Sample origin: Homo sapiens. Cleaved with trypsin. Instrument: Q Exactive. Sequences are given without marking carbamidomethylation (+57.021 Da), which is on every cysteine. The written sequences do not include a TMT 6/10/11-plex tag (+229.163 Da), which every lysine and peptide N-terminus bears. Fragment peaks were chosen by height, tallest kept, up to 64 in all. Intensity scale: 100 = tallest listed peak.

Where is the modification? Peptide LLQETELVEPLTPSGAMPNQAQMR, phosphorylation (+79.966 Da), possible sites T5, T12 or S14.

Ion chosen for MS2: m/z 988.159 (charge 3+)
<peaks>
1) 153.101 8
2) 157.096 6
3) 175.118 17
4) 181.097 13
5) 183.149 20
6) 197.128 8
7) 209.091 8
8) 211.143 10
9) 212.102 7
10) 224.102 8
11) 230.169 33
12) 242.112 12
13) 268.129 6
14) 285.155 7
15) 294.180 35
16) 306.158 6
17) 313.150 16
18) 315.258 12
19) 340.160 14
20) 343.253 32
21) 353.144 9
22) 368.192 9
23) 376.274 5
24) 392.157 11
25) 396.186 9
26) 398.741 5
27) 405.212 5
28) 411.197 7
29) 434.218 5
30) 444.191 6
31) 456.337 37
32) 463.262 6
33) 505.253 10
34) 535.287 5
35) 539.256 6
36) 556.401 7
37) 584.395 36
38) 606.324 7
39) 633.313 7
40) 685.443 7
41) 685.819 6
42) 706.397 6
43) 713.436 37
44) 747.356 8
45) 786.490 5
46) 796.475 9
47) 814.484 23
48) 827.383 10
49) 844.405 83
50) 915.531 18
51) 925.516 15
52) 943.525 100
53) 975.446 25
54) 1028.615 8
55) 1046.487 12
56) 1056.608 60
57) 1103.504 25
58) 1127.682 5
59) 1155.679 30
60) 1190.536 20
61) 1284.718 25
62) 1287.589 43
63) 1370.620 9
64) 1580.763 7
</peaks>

T12 fits y(11) at 1190.536 and y(12) at 1287.589; the alternative, S14, fails to. On the basis of b(6) at 943.525, b(7) at 1056.608 and b(8) at 1155.679, the site that fits is T12, not T5. The answer is T12, corresponding to LLQETELVEPLT[Phospho]PSGAMPNQAQMR.

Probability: 0.99
Fragment assignments: 175.118 = y(1); 183.149 = PL-CO internal; 211.143 = PL internal; 212.102 = PN internal; 224.102 = PSG-H2O internal; 230.169 = intact tag; 242.112 = PSG internal; 306.158 = y(2); 313.150 = PSGA internal; 315.258 = a(1); 340.160 = PNQ internal; 343.253 = b(1); 392.157 = PLT[Phospho] internal; 411.197 = PNQA internal; 434.218 = y(3); 444.191 = PSGAM internal; 456.337 = b(2); 505.253 = y(4); 539.256 = PNQAQ internal; 556.401 = a(3); 584.395 = b(3); 633.313 = y(5); 685.443 = a(4); 685.819 = y(13)-H3PO4^2; 713.436 = b(4); 747.356 = y(6); 786.490 = a(5); 796.475 = b(5)-H2O; 814.484 = b(5); 827.383 = y(7)-NH3; 844.405 = y(7); 915.531 = a(6); 925.516 = b(6)-H2O; 943.525 = b(6); 975.446 = y(8); 1028.615 = a(7); 1046.487 = y(9); 1056.608 = b(7); 1103.504 = y(10); 1127.682 = a(8); 1155.679 = b(8); 1190.536 = y(11); 1284.718 = b(9); 1287.589 = y(12); 1370.620 = y(13)-H3PO4; 1580.763 = y(15)-H3PO4